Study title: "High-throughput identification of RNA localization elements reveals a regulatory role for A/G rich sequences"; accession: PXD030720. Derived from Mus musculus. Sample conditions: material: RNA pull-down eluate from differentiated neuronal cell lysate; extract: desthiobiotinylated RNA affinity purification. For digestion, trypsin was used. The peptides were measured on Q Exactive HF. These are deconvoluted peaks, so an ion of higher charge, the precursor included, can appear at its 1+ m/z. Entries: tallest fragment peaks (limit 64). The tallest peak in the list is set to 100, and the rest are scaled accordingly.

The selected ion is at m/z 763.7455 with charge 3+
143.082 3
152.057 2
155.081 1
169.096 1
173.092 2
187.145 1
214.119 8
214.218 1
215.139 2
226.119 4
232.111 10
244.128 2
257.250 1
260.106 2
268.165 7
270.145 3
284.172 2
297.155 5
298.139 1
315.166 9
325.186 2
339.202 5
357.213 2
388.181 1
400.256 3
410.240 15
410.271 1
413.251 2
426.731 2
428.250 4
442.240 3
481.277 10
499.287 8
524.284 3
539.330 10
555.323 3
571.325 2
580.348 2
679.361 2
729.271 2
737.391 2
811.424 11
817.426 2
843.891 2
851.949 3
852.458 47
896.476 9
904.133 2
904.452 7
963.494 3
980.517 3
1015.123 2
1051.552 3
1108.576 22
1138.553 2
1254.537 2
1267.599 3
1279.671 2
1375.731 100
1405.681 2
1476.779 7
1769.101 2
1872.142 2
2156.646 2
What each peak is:
284.172: y2
442.240: y4
555.323: y5
852.458: y8
426.731: y8²⁺
980.517: y9
1051.552: y10
1108.576: y11
1375.731: y14
1476.779: y15
143.082: b2
214.119: b3
315.166: b4
428.250: b5
499.287: b6
737.391: y7-H2O
963.494: y9-NH3
679.361: y14-H2O²⁺
851.949: y18-NH3²⁺
297.155: b4-H2O
410.240: b5-H2O
481.277: b6-H2O
896.476: b11-H2O
400.256: a5
155.081: int PG
169.096: int PA
173.092: int AT
187.145: int TL-CO
215.139: int TL
226.119: int QP
244.128: int AAT
268.165: int PGL
298.139: int PAE
325.186: int PGLG
357.213: int AATL
524.284: int PGLGAQ
First choice: AAATLAAVSGTPGLGAQPAELGTHK
Match confidence: secure, 99%
Modified residues: none; Error: +1.0 ppm; Explained intensity: 78%; Cleavages seen: 14 of 24; Protein match: Interferon regulatory factor 2-binding protein 2 (Irf2bp2, E9Q1P8); Species: Mus musculus; Stretches of unproven order: A7-G10, P12-L14, P18-E20, G22-T23, H24-K25